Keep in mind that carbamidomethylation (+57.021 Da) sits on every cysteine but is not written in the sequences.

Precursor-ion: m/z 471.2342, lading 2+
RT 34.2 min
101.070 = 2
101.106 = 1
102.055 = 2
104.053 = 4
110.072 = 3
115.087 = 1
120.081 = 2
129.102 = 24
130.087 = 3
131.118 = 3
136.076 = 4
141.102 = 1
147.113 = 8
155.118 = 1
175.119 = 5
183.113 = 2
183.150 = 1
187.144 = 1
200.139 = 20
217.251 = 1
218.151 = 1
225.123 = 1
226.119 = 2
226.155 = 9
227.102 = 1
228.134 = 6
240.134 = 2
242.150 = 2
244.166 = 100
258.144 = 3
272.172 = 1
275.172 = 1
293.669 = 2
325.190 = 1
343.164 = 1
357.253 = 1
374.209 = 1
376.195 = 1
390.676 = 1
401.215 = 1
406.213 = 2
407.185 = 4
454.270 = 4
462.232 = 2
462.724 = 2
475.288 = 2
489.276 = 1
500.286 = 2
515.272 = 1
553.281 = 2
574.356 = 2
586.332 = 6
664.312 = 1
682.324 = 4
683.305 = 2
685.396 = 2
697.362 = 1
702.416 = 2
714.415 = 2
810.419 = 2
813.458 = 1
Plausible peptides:
1. MKEFMQK [0.90]
Elemental formula: C41H68N10O11S2 | Calculated mass: 940.4510 Da | Error: +3.0 ppm | Backbone bonds with an ion: 6 of 6 | Protein match: Calretinin (CALB2, P22676) | Species: Homo sapiens
Matched peaks:
m/z 147.11: y1
m/z 275.17: y2
m/z 406.21: y3
m/z 553.28: y4
m/z 682.32: y5
m/z 810.42: y6
m/z 129.10: y1-H2O
m/z 130.09: y1-NH3
m/z 258.14: y2-NH3
m/z 664.31: y5-H2O
m/z 462.23: parent-H2O++
m/z 462.72: parent-NH3++
m/z 101.07: imm. Q
m/z 101.11: imm. K
m/z 102.06: imm. E
m/z 104.05: imm. M
m/z 120.08: imm. F

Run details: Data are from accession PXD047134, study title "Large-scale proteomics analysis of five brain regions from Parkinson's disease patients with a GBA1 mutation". Taxonomy: Homo sapiens. Non-targeted proteomics of post-mortem brain tissue from Parkinson's disease patients with a GBA1 mutation, idiopathic Parkinson's disease patients and matched controls. The study asks how protein levels and pathways differ between these groups across five brain regions. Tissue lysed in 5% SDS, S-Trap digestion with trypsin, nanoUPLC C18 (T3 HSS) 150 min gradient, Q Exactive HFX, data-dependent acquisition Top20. Sample details: material: brain tissue; clinical group: idiopathic Parkinson's disease. Proteins were proteolysed with trypsin. MS2 fragmentation method: HCD.